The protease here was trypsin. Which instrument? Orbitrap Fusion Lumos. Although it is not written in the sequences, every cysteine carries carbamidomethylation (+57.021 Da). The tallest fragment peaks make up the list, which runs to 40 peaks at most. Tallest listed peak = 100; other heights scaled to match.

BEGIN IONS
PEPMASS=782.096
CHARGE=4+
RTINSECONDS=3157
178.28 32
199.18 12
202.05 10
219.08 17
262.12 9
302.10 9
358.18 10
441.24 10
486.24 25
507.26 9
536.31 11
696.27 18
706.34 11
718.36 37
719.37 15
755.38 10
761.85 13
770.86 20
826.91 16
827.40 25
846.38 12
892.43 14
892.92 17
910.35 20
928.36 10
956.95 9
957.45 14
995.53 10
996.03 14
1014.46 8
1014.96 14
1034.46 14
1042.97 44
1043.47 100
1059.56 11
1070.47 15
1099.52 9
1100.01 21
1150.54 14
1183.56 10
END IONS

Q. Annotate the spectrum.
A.
m/z 219.08: b2
m/z 302.10: internal GDE
m/z 507.26: y4
m/z 696.27: b6
m/z 706.34: y12++
m/z 761.85: y13-NH3++
m/z 826.91: y14++
m/z 827.40: y14++ iso1
m/z 846.38: y7
m/z 892.43: y15++
m/z 892.92: y15++ iso1
m/z 910.35: b8-H2O
m/z 928.36: b8
m/z 956.95: y16++
m/z 957.45: y16++ iso1
m/z 1014.46: y17++
m/z 1014.96: y17++ iso1
m/z 1034.46: y18-NH3++
m/z 1042.97: y18++
m/z 1043.47: y18++ iso1
m/z 1070.47: y9
m/z 1099.52: y19++
m/z 1100.01: y19++ iso1
m/z 1183.56: y10

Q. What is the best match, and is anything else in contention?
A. AM[+15.9949]FNTDMTIGDEMLQEVLSHHSDTQMK
Est. probability: 99%

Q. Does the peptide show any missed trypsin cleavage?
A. No, none.

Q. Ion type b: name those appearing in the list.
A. b2, b6 and b8.

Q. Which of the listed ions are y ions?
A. y4, y7, y9, y10, y12, y14, y15, y16, y17, y18 and y19.

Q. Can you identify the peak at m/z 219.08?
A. For m/z 219.08, the assignment is b2: the first 2 residues (AM), charge 1+.